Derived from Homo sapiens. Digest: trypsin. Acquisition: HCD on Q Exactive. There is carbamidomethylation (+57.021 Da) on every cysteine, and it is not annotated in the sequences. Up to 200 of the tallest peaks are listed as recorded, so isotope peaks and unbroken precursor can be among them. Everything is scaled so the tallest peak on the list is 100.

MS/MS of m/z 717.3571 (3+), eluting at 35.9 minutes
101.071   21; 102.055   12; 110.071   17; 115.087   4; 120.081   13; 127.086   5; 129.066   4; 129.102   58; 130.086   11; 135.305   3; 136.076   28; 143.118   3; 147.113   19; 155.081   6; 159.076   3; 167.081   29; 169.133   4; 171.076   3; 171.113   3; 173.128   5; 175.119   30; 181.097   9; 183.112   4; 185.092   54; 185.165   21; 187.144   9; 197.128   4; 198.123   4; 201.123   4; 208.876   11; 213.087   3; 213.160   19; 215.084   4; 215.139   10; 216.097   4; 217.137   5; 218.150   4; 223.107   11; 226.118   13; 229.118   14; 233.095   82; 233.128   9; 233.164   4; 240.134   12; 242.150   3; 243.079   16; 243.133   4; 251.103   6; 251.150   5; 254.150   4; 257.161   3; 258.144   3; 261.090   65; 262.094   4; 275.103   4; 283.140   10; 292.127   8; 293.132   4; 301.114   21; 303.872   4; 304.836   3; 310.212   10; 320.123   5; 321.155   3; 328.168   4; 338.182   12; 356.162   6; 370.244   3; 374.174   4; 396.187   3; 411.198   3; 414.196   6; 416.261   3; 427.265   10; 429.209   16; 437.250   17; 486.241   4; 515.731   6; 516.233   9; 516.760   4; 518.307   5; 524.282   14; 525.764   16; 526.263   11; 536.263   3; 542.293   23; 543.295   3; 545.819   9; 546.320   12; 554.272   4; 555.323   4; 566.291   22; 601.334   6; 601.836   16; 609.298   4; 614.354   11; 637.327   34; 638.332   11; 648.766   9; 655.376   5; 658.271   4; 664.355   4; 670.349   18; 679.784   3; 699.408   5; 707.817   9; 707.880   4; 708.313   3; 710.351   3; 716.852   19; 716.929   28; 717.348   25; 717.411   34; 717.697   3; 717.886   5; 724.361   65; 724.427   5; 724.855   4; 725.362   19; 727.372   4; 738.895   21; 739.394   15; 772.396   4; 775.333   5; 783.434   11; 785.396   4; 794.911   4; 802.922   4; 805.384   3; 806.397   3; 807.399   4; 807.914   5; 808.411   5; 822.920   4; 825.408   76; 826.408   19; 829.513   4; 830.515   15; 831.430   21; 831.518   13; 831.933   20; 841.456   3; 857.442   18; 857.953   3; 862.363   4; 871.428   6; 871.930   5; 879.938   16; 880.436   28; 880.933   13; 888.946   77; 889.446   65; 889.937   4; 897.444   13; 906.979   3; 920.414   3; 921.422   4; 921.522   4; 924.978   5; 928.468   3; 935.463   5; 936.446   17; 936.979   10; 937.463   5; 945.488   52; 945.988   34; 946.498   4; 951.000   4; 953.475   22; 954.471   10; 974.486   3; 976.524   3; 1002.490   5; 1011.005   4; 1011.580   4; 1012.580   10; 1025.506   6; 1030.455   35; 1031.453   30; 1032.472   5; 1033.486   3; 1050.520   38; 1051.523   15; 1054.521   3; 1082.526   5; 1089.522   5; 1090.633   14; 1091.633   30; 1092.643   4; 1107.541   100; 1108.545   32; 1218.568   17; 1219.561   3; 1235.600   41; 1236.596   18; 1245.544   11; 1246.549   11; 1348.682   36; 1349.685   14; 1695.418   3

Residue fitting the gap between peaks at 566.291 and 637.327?
A gap of 71.036 fits alanine (A), residue mass 71.037.

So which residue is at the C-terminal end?
Arginine, symbol R.

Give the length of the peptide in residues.
19 amino acid residues.

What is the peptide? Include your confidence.
EMLN[Deamidated]GQKLQGPQTSAEVYR (0.98)

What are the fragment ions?
- y1+, 175.119
- y2+, 338.182
- y3+, 437.250
- y4+, 566.291
- y5+, 637.327
- y6+, 724.361
- y7+, 825.408
- y8+, 953.475
- y9+, 1050.520
- y9++, 525.764
- y10+, 1107.541
- y10++, 554.272
- y11+, 1235.600
- y12+, 1348.682
- y13++, 738.895
- y14++, 802.922
- y15++, 831.430
- y16++, 888.946
- y17++, 945.488
- y18++, 1011.005
- b2+, 261.090
- b3+, 374.174
- y2-NH3+, 321.155
- y7-H2O+, 807.399
- y8-H2O+, 935.463
- y8-NH3+, 936.446
- y9-H2O++, 516.760
- y10-H2O+, 1089.522
- y11-NH3+, 1218.568
- y11-H2O++, 609.298
- y15-NH3++, 822.920
- y16-H2O++, 879.938
- y16-NH3++, 880.436
- y17-NH3++, 936.979
- y18-NH3++, 1002.490
- b2-H2O+, 243.079
- b3-H2O+, 356.162
- b8-H2O+, 897.444
- b9-H2O+, 1025.506
- b10-H2O+, 1082.526
- a1+, 102.055
- a2+, 233.095
- GP-CO internal, 127.086
- GP internal, 155.081
- SA internal, 159.076
- PQ-CO internal, 198.123
- LN[Deamidated]-CO internal, 201.123
- PQ internal, 226.118
- LN[Deamidated] internal, 229.118
- LQ internal, 242.150
- QK internal, 257.161
- QGP internal, 283.140
- N[Deamidated]GQ internal, 301.114
- QKL internal, 370.244
- QGPQ internal, 411.198
- LN[Deamidated]GQ internal, 414.196
- GQKL internal, 427.265
- N[Deamidated]GQK internal, 429.209
- imm. Q, 101.071
- imm. Y, 136.076
- b2+ M+1, 262.094
- y9++ M+1, 526.263
- y5+ M+1, 638.332
- y6+ M+1, 725.362
- y13++ M+1, 739.394
- y7+ M+1, 826.408
- y15++ M+1, 831.933
- y16-NH3++ M+1, 880.933
- y16++ M+1, 889.446
- y17++ M+1, 945.988
- y17++ M+2, 946.498
- y8+ M+1, 954.471
- y9+ M+1, 1051.523
- y10+ M+1, 1108.545
- y11+ M+1, 1236.596
- y12+ M+1, 1349.685

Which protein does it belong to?
Glycerol-3-phosphate dehydrogenase 1-like protein (GPD1L, Q8N335), residues 292 to 310.

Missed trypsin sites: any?
1 skipped, after K7.

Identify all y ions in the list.
y1, y2, y3, y4, y5, y6, y7, y8, y9, y10, y11, y12, y13, y14, y15, y16, y17 and y18.